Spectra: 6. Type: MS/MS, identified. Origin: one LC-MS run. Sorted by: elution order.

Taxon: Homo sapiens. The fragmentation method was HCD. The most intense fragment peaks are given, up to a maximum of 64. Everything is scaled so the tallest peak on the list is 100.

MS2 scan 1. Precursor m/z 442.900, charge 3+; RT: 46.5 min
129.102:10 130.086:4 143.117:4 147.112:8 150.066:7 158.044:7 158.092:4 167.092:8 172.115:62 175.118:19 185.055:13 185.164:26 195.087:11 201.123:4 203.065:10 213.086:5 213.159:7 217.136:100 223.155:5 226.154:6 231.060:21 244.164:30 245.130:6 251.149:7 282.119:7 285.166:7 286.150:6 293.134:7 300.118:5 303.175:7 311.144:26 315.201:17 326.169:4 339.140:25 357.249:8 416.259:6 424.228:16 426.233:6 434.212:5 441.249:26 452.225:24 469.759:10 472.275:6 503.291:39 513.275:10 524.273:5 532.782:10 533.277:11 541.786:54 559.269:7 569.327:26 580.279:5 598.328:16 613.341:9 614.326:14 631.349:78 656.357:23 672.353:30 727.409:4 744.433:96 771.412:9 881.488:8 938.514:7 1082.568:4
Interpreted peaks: 175.118 -> y(1)+ +R, 303.175 -> y(2)+ +Q, 416.259 -> y(3)+ +L, 503.291 -> y(4)+ +S, 631.349 -> y(5)+ +Q, 744.433 -> y(6)+ +L, 881.488 -> y(7)+ +H, 441.249 -> y(7)++, 938.514 -> y(8)+ +G, 469.759 -> y(8)++, 513.275 -> y(9)++ +S, 1082.568 -> y(10)+ +G, 541.786 -> y(10)++, 598.328 -> y(11)++ +I, 245.130 -> b(2)+ +MI, 158.092 -> y(1)-NH3+, 285.166 -> y(2)-H2O+, 286.150 -> y(2)-NH3+, 613.341 -> y(5)-H2O+, 614.326 -> y(5)-NH3+, 727.409 -> y(6)-NH3+, 532.782 -> y(10)-H2O++, 533.277 -> y(10)-NH3++, 217.136 -> a(2)+, 167.092 -> internal GH-CO, 195.087 -> internal GH, 201.123 -> internal SL, 223.155 -> internal HL-CO, 251.149 -> internal HL, 282.119 -> internal SGH, 339.140 -> internal GSGH
Shortlist: {"MIGSGHLQSLQR": "99%"}
PTMs: none
Bonds covered: 11 of 11
Order not fixed by the main ion series: none

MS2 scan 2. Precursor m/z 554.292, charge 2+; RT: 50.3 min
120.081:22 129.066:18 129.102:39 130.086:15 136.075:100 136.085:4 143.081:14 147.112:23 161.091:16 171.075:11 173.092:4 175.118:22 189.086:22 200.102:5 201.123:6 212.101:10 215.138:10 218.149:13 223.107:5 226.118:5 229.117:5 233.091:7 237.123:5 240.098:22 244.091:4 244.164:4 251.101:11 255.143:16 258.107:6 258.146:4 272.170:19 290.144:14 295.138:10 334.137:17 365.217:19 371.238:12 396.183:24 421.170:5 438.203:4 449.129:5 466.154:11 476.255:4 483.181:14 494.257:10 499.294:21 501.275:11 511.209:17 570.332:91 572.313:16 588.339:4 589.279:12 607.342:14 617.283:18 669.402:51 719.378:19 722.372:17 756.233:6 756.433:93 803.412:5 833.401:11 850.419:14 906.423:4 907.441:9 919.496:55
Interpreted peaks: 175.118 -> y(1)+ +R, 272.170 -> y(2)+ +P, 371.238 -> y(3)+ +V, 499.294 -> y(4)+ +Q, 570.332 -> y(5)+ +A, 669.402 -> y(6)+ +V, 756.433 -> y(7)+ +S, 919.496 -> y(8)+ +Y, 189.086 -> b(2)+ +ST, 255.143 -> y(2)-NH3+, 171.075 -> b(2)-H2O+, 334.137 -> b(3)-H2O+, 421.170 -> b(4)-H2O+, 161.091 -> a(2)+, 200.102 -> internal AQ, 223.107 -> internal YS-CO, 233.091 -> internal YS-H2O, 251.101 -> internal YS, 258.146 -> internal SVA, 136.075 -> imm. Y
Shortlist: {"STYSVAQVPR": "99%"}
PTMs: none
Bonds covered: 8 of 9
Order not fixed by the main ion series: S1-T2

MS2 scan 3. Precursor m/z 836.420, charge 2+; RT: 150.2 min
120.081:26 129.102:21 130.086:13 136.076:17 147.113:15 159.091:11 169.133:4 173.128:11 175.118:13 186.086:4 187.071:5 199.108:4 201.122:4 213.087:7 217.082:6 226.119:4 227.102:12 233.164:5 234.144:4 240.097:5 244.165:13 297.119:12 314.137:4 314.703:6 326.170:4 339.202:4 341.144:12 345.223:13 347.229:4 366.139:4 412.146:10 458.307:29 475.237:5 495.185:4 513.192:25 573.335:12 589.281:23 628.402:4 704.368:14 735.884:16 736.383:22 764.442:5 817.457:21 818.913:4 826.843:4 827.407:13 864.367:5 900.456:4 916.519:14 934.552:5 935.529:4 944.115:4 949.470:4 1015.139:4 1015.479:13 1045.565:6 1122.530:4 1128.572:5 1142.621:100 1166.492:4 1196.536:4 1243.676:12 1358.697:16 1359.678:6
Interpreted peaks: 175.118 -> y(1)+ +R, 345.223 -> y(3)+ +GL, 458.307 -> y(4)+ +I, 573.335 -> y(5)+ +D, 704.368 -> y(6)+ +M, 817.457 -> y(7)+ +L, 916.519 -> y(8)+ +V, 1045.565 -> y(9)+ +E, 1142.621 -> y(10)+ +P, 1243.676 -> y(11)+ +T, 1358.697 -> y(12)+ +D, 186.086 -> b(2)+ +QG, 297.119 -> b(3)-NH3+, 412.146 -> b(4)-NH3+, 513.192 -> b(5)-NH3+, 827.407 -> p-H2O++, 199.108 -> internal TP, 217.082 -> internal DT, 227.102 -> internal PE, 326.170 -> internal PEV
Shortlist: {"QGQDTPEVLMDIGLR": "99%"}
PTMs: none
Bonds covered: 12 of 14
Order not fixed by the main ion series: Q1-G2, G13-L14

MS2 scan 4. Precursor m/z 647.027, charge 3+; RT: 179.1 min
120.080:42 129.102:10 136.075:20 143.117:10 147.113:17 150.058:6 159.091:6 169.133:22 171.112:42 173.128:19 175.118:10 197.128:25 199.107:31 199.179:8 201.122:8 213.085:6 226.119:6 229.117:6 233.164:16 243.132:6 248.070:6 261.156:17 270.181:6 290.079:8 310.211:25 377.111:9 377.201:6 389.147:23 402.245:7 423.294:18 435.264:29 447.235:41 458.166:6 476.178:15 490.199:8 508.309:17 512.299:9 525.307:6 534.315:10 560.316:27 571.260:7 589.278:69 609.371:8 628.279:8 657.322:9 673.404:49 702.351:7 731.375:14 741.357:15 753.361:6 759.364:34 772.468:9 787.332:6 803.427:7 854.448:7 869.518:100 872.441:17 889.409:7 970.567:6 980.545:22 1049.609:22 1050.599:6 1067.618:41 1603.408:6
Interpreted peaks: 147.113 -> y(1)+ +K, 261.156 -> y(2)+ +N, 447.235 -> y(3)+ +W, 560.316 -> y(4)+ +I, 673.404 -> y(5)+ +L, 772.468 -> y(6)+ +V, 869.518 -> y(7)+ +P, 435.264 -> y(7)++, 970.567 -> y(8)+ +T, 1067.618 -> y(9)+ +P, 534.315 -> y(9)++, 201.122 -> b(2)+ +LS, 490.199 -> b(4)+ +C[Carbamidomethyl]E, 702.351 -> b(6)+ +VI, 759.364 -> b(7)+ +G, 872.441 -> b(8)+ +I, 129.102 -> y(1)-H2O+, 1049.609 -> y(9)-H2O+, 1050.599 -> y(9)-NH3+, 525.307 -> y(9)-H2O++, 571.260 -> b(5)-H2O+, 741.357 -> b(7)-H2O+, 854.448 -> b(8)-H2O+, 173.128 -> a(2)+, 731.375 -> a(7)+, 143.117 -> internal IG-CO, 169.133 -> internal PV-CO, 171.112 -> internal IG, 197.128 -> internal PV, 199.107 -> internal PT, 229.117 -> internal EV, 248.070 -> internal SC[Carbamidomethyl], 270.181 -> internal VIG, 290.079 -> internal C[Carbamidomethyl]E, 310.211 -> internal PVL, 377.111 -> internal SC[Carbamidomethyl]E, 389.147 -> internal C[Carbamidomethyl]EV, 423.294 -> internal PVLI, 476.178 -> internal SC[Carbamidomethyl]EV, 508.309 -> internal PTPVL, 609.371 -> internal PVLIW, 159.091 -> imm. W
Shortlist: {"LSC[Carbamidomethyl]EVIGIPTPVLIWNK": "99%"}
PTMs: carbamidomethylation on C3
Bonds covered: 13 of 16
Order not fixed by the main ion series: L1-S2, C3-E4, V5-I6

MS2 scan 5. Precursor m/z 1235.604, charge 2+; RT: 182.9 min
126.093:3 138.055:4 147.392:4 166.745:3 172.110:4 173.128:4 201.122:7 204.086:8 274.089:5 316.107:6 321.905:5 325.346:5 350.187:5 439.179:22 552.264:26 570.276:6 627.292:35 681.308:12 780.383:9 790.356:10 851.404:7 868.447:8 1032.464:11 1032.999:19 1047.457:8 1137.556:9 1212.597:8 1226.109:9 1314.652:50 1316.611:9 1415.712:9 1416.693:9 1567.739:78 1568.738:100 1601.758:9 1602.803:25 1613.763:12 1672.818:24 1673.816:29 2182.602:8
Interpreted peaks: 316.107 -> y(2)+ +HC[Carbamidomethyl], 627.292 -> y(5)+ +PLT, 790.356 -> y(6)+ +Y, 1314.652 -> y(12)+, 1415.712 -> y(13)+ +T, 1672.818 -> y(15)+ +AW, 868.447 -> b(8)+, 439.179 -> b(4)-NH3+, 552.264 -> b(5)-NH3+, 681.308 -> b(6)-NH3+, 780.383 -> b(7)-NH3+, 1137.556 -> b(10)-H2O+, 1226.109 -> p-H2O++, 570.276 -> internal PTELE, 1673.816 -> y(15)+ iso1
Shortlist: {"QPTELEVAWTPGLSGIYPLTHC[Carbamidomethyl] isolated at M+1": "85%"}
PTMs: carbamidomethylation on C22
Bonds covered: 7 of 21
Order not fixed by the main ion series: Q1-V7, P11-I16, P18-T20, H21-C22

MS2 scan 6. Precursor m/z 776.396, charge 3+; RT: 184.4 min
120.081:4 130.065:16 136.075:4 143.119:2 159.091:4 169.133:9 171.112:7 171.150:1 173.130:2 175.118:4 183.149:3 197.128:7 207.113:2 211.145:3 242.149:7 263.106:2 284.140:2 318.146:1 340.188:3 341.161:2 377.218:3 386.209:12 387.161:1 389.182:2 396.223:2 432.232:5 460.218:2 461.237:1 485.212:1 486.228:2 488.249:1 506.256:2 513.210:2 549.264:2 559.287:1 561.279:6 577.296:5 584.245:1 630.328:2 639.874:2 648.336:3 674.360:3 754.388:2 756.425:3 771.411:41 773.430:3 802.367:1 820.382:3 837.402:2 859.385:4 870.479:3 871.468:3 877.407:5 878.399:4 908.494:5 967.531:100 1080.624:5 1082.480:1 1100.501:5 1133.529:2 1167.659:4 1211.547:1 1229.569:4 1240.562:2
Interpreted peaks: 175.118 -> y(1)+ +R, 432.232 -> y(3)+ +AW, 561.279 -> y(4)+ +E, 674.360 -> y(5)+ +L, 771.411 -> y(6)+ +P, 386.209 -> y(6)++, 870.479 -> y(7)+ +V, 967.531 -> y(8)+ +P, 1080.624 -> y(9)+ +L, 171.112 -> b(2)+ +VA, 242.149 -> b(3)+ +A, 506.256 -> b(5)+ +YT, 577.296 -> b(6)+ +A, 648.336 -> b(7)+ +A, 820.382 -> b(9)+ +GD, 877.407 -> b(10)+ +G, 754.388 -> y(6)-NH3+, 488.249 -> b(5)-H2O+, 559.287 -> b(6)-H2O+, 630.328 -> b(7)-H2O+, 802.367 -> b(9)-H2O+, 859.385 -> b(10)-H2O+, 143.119 -> a(2)+, 169.133 -> internal PV-CO, 183.149 -> internal LP-CO, 197.128 -> internal PV, 211.145 -> internal LP, 284.140 -> internal PW, 340.188 -> internal PLE, 341.161 -> internal GPW, 136.075 -> imm. Y, 159.091 -> imm. W
Shortlist: {"VAAYTAAGDGPWSLPVPLEAWR": "99%"}
PTMs: none
Bonds covered: 15 of 21
Order not fixed by the main ion series: V1-A2, Y4-T5, G8-D9, P11-S13, A20-W21